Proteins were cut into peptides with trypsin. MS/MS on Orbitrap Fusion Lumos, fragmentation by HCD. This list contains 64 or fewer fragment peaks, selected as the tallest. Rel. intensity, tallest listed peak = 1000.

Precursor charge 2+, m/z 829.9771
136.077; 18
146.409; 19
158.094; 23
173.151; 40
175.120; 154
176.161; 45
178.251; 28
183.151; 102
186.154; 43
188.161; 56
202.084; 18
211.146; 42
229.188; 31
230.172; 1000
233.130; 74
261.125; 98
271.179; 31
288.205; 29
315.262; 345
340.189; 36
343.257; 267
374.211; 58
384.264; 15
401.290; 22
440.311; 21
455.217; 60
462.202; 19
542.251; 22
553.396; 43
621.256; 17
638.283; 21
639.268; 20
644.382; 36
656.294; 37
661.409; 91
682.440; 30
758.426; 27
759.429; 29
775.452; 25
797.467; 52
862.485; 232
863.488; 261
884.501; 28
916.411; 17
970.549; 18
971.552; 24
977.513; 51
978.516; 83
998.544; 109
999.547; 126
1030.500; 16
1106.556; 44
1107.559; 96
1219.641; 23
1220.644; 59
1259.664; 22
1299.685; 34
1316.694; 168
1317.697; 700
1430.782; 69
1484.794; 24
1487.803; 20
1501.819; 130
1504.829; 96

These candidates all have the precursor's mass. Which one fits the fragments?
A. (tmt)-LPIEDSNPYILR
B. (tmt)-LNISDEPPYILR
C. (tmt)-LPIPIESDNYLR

(tmt)-LPIEDSNPYILR, labeled A.

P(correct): 99%
Peaks accounted for: whole tag (230.172), a1 (315.262), b1 (343.257), y7 (862.485), y11 (1316.694), y1 (175.120), b7 13C (999.547), b7 (998.544), y5 (661.409), internal PIED (455.217), internal PYI (374.211), b5 (797.467), y8 (977.513), y9 (1106.556), b3 (553.396), internal PIEDSN (656.294), internal PIE (340.189), y5-NH3 (644.382), y2-NH3 (271.179), b4 (682.440), y2 (288.205), b6 (884.501), y6-NH3 (758.426), y6 (775.452), y1-NH3 (158.094), y10 (1219.641), internal PIEDS (542.251), y3 (401.290), b2 (440.311), internal SNPY (462.202), a7 (970.549), Imm-Y (136.077), y3-NH3 (384.264)